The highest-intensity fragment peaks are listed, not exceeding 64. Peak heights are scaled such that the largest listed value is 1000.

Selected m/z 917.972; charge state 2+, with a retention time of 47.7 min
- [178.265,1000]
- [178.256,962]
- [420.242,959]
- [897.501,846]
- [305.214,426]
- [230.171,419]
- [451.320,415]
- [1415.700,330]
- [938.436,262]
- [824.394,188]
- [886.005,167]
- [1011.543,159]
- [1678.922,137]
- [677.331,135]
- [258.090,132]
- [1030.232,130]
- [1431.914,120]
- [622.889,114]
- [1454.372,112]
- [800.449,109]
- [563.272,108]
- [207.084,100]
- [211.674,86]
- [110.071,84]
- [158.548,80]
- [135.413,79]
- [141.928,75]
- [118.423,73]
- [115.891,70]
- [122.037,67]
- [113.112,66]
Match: [TMTpro]-DPC[Carbamidomethyl]FNPGYEK[TMTpro] (confident)
Modifications: a TMTpro tag on the N-terminus, carbamidomethylation on C3 and a TMTpro tag on K10
Chemical formula: C70[13C]14H125N15[15N]4O24S
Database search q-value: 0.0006
Protein match: Ectonucleoside triphosphate diphosphohydrolase 1 (Entpd1, P55772)
Position in protein: 279-288
Species: Mus musculus
Measured neutral mass: 1833.929 Da
Fragment matches: 258.090 int PC[Carbamidomethyl], 305.214 whole tag, 420.242 b1, 451.320 y1, 677.331 b3, 800.449 y4, 824.394 b4, 897.501 y5, 938.436 b5, 1011.543 y6, 1415.700 y9

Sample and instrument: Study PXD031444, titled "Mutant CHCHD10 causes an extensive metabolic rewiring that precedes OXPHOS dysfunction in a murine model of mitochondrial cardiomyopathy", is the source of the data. The sample analysed here came from Mus musculus. The protease used was trypsin. Which instrument and fragmentation? Orbitrap Fusion Lumos and HCD.